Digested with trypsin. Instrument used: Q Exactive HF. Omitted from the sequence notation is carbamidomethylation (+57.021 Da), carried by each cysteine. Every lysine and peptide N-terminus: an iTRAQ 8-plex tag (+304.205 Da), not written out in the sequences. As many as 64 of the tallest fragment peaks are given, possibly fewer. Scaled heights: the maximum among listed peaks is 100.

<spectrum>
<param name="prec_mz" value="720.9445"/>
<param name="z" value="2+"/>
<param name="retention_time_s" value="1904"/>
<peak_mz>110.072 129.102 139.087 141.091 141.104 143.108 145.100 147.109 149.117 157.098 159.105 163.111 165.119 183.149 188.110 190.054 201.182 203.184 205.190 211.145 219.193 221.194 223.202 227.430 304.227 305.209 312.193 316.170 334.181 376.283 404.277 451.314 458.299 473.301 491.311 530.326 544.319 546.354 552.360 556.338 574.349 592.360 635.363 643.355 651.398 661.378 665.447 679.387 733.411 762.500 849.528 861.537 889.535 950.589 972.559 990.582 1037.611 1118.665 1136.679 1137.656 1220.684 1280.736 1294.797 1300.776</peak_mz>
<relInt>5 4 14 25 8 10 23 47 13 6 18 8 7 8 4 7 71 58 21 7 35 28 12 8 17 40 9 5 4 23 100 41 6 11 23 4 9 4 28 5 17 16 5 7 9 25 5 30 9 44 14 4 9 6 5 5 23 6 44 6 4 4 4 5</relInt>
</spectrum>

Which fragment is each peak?
312.193 -> int. PLT, 376.283 -> a1, 404.277 -> b1, 451.314 -> y1, 473.301 -> b2-H2O, 491.311 -> b2, 552.360 -> y2, 574.349 -> b3-H2O, 592.360 -> b3, 651.398 -> a4, 661.378 -> b4-H2O, 665.447 -> y3, 679.387 -> b4, 762.500 -> y4, 849.528 -> y5, 861.537 -> a6, 889.535 -> b6, 950.589 -> y6, 972.559 -> b7-H2O, 990.582 -> b7, 1037.611 -> y7

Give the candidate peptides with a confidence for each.
VSTSPLTK, probability 0.99

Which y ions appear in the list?
y1, y2, y3, y4, y5, y6 and y7.

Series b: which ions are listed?
b1, b2, b3, b4, b6 and b7.